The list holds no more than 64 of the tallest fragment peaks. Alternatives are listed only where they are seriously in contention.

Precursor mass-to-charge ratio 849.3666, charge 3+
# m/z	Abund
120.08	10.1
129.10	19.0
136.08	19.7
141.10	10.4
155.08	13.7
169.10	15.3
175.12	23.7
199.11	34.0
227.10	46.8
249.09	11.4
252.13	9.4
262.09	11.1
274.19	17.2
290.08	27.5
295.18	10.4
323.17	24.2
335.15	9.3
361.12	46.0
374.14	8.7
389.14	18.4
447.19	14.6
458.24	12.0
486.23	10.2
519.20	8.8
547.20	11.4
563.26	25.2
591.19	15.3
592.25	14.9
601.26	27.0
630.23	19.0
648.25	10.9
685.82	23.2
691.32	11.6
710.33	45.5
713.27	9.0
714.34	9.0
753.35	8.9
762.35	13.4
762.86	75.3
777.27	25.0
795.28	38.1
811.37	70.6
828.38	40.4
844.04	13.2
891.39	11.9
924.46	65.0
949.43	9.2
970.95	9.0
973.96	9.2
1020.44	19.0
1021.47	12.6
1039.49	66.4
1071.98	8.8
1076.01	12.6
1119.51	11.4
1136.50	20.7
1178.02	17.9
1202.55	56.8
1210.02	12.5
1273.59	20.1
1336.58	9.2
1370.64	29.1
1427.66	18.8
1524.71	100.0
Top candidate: C[Carbamidomethyl]EAWTM[Oxidation]PEPGPAYDLTFC[Carbamidomethyl]EVR as its M+1 isotope
How sure: 0.99
Monoisotopic mass: 2544.0760 Da
Matched intensity: 78%
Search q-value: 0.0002
Protein: Myomesin-2 (MYOM2, P54296)
Protein positions: 805-825
Organism: Homo sapiens
Precursor neutral mass: 2545.078 Da (M+1 peak)
Residues the ladder does not order: C1-E2, P7-E8, C18-E19
Marked peaks:
ion	m/z
y13	1524.71
y13 2+	762.86
y6	811.37
y8	1039.49
y7	924.46
y9	1202.55
internal PE	227.10
b3	361.12
y5	710.33
b6	795.28
internal PE-CO	199.11
y11	1370.64
b2	290.08
internal PGPAYD	601.26
y4	563.26
b6-H2O	777.27
internal PGPA	323.17
y1	175.12
y11 2+	685.82
y10	1273.59
imm Y	136.08
b5-H2O	630.23
y12	1427.66
y2	274.19
internal PA	169.10
internal PAYD	447.19
internal PG	155.08
y8-H2O	1021.47
internal TM[Oxidation]	249.09
b4	547.20
y19-H2O 2+	1119.51
a2	262.09
b5	648.25
internal PA-CO	141.10
internal PGPAY	486.23
imm F	120.08
internal PGP	252.13
y16 2+	949.43
y12 2+	714.34
a4	519.20
internal M[Oxidation]PE	374.14

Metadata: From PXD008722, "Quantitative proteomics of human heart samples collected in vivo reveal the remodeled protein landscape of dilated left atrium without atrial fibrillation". The sample was taken from Homo sapiens. Sample conditions: material: right atrium biopsy; clinical group: mitral valve regurgitation; fraction: 9. Protein digestion was performed with trypsin. Fragmentation by HCD; spectra measured on Q Exactive.